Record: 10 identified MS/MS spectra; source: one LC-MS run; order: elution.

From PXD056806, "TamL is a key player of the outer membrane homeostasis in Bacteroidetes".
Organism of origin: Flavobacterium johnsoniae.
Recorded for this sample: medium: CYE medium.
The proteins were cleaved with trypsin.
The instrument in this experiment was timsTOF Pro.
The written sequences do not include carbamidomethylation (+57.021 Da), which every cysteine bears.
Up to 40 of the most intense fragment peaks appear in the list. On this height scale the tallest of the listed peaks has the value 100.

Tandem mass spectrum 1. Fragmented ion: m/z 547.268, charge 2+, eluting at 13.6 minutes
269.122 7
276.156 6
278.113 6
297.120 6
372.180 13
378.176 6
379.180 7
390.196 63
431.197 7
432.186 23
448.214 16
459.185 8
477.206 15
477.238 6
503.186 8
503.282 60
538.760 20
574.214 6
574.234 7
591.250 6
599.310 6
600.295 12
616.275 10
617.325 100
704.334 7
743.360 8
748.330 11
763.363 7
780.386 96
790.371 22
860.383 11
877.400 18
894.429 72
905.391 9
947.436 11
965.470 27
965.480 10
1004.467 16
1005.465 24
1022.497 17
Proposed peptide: AGANYNINEK, 0.99
Calculated mass: 1092.5200 Da
Bond coverage: 8 of 9
From protein: TonB-dependent Receptor Plug Domain (SAMN05444388_10978, A0A1M5S0F2)
Observed mass: 1092.521 Da
Order not fixed by the main ion series: E9-K10
Fragment assignments: 617.325 [y5], 780.386 [y6], 894.429 [y7], 390.196 [y3], 503.282 [y4], 965.470 [y8], 1005.465 [y9-NH3], 538.760 [precursor-NH3++], 877.400 [y7-NH3], 1022.497 [y9], 1004.467 [y9-H2O], 477.206 [b5], 600.295 [y5-NH3], 704.334 [b7], 763.363 [y6-NH3], 591.250 [b6], 276.156 [y2], 599.310 [y5-H2O], 278.113 [NY internal], 297.120 [b4-NH3]

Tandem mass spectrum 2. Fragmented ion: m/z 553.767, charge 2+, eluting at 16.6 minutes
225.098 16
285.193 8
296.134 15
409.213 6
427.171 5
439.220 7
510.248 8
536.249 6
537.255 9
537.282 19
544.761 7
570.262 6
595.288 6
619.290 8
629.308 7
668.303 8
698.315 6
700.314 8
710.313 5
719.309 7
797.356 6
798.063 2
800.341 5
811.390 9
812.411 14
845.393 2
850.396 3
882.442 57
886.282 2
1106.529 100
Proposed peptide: SHAIQMEYK, 0.99
Calculated mass: 1105.5226 Da
Bond coverage: 7 of 8
From protein: Elongation factor 4 (lepA, A5FLU8)
Observed mass: 1105.519 Da
Order not fixed by the main ion series: Y8-K9
Fragment assignments: 1106.529 [precursor], 882.442 [y7], 537.282 [b5], 225.098 [b2], 296.134 [b3], 811.390 [y6], 510.248 [y8++], 544.761 [precursor-H2O++], 439.220 [y3], 698.315 [y5], 797.356 [b7], 409.213 [b4], 570.262 [y4]

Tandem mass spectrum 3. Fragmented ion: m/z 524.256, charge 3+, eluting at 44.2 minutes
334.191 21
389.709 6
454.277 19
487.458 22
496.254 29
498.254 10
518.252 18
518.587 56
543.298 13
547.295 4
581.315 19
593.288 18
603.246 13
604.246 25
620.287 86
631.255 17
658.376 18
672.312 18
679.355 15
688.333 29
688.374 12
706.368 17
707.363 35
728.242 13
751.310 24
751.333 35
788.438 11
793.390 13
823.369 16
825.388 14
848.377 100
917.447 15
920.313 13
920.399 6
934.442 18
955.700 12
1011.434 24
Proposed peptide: QVFGKYPMMNAER, 0.90
Calculated mass: 1569.7432 Da
Bond coverage: 5 of 12
From protein: TonB-linked outer membrane protein, SusC/RagA family (SAMN05444388_11739, A0A1M5VFT2)
Observed mass: 1569.746 Da
Order not fixed by the main ion series: Q1-V2, F3-K5, M9-R13
Fragment assignments: 848.377 [y7], 620.287 [y5], 518.587 [precursor-NH3+++], 751.333 [y6], 496.254 [FGKY internal], 1011.434 [y8], 518.252 [precursor-H2O+++], 672.312 [y11++], 934.442 [b8-NH3], 706.368 [b6-NH3], 543.298 [b5-NH3], 603.246 [y5-NH3]

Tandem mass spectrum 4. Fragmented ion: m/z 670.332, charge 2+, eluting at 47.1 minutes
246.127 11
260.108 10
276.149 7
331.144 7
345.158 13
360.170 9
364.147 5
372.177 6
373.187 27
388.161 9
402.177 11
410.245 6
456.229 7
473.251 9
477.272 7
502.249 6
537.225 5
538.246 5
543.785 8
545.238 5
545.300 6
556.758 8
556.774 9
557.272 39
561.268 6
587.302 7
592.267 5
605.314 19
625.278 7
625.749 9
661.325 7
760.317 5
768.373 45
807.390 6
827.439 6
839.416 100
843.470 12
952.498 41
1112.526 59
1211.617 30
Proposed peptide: GAVCLAYETVEK, 0.99
Calculated mass: 1338.6490 Da
Bond coverage: 6 of 11
Observed mass: 1338.649 Da
Order not fixed by the main ion series: G1-A2, E8-K12
Fragment assignments: 839.416 [y7], 1112.526 [y9], 768.373 [y6], 952.498 [y8], 1211.617 [y10], 605.314 [y5], 345.158 [CLA internal], 260.108 [VC internal], 360.170 [a4], 388.161 [b4], 556.774 [y9++], 587.302 [y5-H2O], 331.144 [AVC internal], 661.325 [precursor-H2O++]

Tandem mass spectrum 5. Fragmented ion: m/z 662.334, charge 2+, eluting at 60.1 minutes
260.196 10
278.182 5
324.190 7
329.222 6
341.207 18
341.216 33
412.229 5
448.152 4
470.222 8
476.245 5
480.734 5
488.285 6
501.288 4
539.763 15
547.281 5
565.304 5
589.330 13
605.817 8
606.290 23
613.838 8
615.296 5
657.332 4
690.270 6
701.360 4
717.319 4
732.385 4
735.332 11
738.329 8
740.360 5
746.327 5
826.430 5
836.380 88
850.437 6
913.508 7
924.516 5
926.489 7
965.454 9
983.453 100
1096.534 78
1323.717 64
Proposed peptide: NLLFTEGCIEK, 0.99
Calculated mass: 1322.6540 Da
Bond coverage: 5 of 10
Observed mass: 1322.653 Da
Order not fixed by the main ion series: N1-L2, G7-K11
Fragment assignments: 983.453 [y8], 836.380 [y7], 1096.534 [y9], 341.216 [b3], 606.290 [y5], 539.763 [y9-H2O++], 589.330 [b5], 735.332 [y6], 324.190 [b3-NH3], 488.285 [b4], 717.319 [y6-H2O], 448.152 [TEGC internal]

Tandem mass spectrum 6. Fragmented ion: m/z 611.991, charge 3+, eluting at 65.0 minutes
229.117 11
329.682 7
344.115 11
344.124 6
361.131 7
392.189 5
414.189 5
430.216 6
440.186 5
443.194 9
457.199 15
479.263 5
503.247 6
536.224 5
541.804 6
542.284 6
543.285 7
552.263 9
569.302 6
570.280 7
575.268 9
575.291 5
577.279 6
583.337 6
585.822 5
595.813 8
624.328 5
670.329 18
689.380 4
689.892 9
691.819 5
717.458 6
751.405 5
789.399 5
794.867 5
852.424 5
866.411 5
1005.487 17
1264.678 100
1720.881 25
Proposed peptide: IDNNIPSFDTTKLDLK, 0.90
Calculated mass: 1832.9520 Da
Bond coverage: 5 of 15
From protein: Histidine kinase-, DNA gyrase B-, and HSP90-like ATPase (Fjoh_3010, A5FFI5)
Observed mass: 1832.951 Da
Order not fixed by the main ion series: P6-T10, T11-K16
Fragment assignments: 1264.678 [y11], 1720.881 [y15], 457.199 [b4], 229.117 [b2], 570.280 [b5], 717.458 [y6], 624.328 [y11-NH3++], 440.186 [b4-NH3], 852.424 [y15-NH3++], 689.380 [y12++]

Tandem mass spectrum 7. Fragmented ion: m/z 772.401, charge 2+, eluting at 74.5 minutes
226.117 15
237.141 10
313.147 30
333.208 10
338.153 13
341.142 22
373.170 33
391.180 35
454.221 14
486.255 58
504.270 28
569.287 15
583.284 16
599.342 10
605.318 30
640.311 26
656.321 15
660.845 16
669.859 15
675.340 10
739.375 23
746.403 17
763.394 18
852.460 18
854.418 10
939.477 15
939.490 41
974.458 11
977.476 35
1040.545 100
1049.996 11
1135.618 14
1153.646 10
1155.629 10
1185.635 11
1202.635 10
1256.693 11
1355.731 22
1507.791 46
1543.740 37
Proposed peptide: STTTITSIVGYWSK, 0.99
Calculated mass: 1542.7930 Da
Bond coverage: 8 of 13
From protein: Hypothetical lipoprotein (Fjoh_0405, A5FMX3)
Observed mass: 1542.787 Da
Order not fixed by the main ion series: S1-T2, Y11-K14
Fragment assignments: 1040.545 [y9], 486.255 [b5-H2O], 939.490 [y8], 391.180 [b4], 373.170 [b4-H2O], 605.318 [b6], 504.270 [b5], 640.311 [y5], 739.375 [y6], 1355.731 [y12], 763.394 [precursor-H2O++], 852.460 [y7], 583.284 [y4], 669.859 [y12-NH3++], 1135.618 [y10-H2O], 1153.646 [y10]

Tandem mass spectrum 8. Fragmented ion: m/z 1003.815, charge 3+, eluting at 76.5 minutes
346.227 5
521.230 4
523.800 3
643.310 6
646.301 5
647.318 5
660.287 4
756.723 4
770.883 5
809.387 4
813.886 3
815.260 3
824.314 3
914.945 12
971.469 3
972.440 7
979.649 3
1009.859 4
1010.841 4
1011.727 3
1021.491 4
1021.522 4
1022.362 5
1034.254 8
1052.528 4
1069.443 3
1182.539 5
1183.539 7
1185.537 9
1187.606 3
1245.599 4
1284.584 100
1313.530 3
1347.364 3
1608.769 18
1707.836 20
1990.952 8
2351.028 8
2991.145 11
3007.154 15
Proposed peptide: GTYAQVGNDIYPFISVPTNYYPNGSGSK, 0.90
Calculated mass: 3008.4192 Da
Bond coverage: 7 of 27
From protein: TonB-linked outer membrane protein, SusC/RagA family (SAMN05444388_10228, A0A1M5IBV6)
Observed mass: 3008.423 Da
Order not fixed by the main ion series: G1-Q5, V6-D9, P12-V16, P17-N19, Y21-K28
Fragment assignments: 1284.584 [y12], 1707.836 [b16-H2O], 1608.769 [b15-H2O], 1990.952 [y18], 972.440 [y9], 1182.539 [b11], 809.387 [y8], 1052.528 [y19++], 521.230 [b5]

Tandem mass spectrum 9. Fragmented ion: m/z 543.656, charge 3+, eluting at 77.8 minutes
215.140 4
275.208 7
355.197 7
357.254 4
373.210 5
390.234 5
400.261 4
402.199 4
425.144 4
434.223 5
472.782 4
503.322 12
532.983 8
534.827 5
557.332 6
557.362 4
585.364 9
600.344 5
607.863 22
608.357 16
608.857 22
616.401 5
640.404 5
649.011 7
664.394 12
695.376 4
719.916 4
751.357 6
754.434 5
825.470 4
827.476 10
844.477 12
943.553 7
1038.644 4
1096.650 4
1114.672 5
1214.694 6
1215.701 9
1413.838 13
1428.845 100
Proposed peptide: SITITGLVNNILDKK, 0.99
Calculated mass: 1627.9509 Da
Bond coverage: 10 of 14
From protein: Iron complex outermembrane recepter protein (SAMN05444388_101342, A0A1M5GBK5)
Observed mass: 1627.946 Da
Order not fixed by the main ion series: S1-I2, G6-L7
Fragment assignments: 1428.845 [y13], 607.863 [y11++], 844.477 [y7], 664.394 [y12++], 503.322 [y4], 827.476 [y7-NH3], 943.553 [y8], 275.208 [y2], 557.332 [y10++], 1214.694 [y11], 373.210 [y3-NH3], 390.234 [y3], 616.401 [y5], 1096.650 [y10-NH3], 215.140 [IT internal], 1038.644 [y9-H2O]

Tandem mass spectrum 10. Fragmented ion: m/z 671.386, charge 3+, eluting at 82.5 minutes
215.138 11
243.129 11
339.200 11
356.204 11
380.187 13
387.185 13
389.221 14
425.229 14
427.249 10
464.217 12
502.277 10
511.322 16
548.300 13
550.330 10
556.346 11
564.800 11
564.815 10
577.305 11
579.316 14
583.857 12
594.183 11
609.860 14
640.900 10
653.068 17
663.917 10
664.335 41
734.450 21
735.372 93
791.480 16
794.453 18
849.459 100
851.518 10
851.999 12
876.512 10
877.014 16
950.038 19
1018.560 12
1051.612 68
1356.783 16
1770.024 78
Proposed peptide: IEALKTPLQGIIASLEGMK, 0.99
Calculated mass: 2011.1387 Da
Bond coverage: 9 of 18
From protein: Peptidase family S33 (Fjoh_0693, A5FM35)
Observed mass: 2011.136 Da
Order not fixed by the main ion series: A3-L4, K5-Q9, E16-K19
Fragment assignments: 735.372 [y7], 1770.024 [y17], 1051.612 [b10], 664.335 [y6], 950.038 [y18++], 877.014 [y17-NH3++], 387.185 [SLEG internal], 464.217 [y4], 1018.560 [y10], 215.138 [a2], 577.305 [y5], 339.200 [PLQ internal], 427.249 [b4], 564.815 [y11-H2O++], 876.512 [y17-H2O++]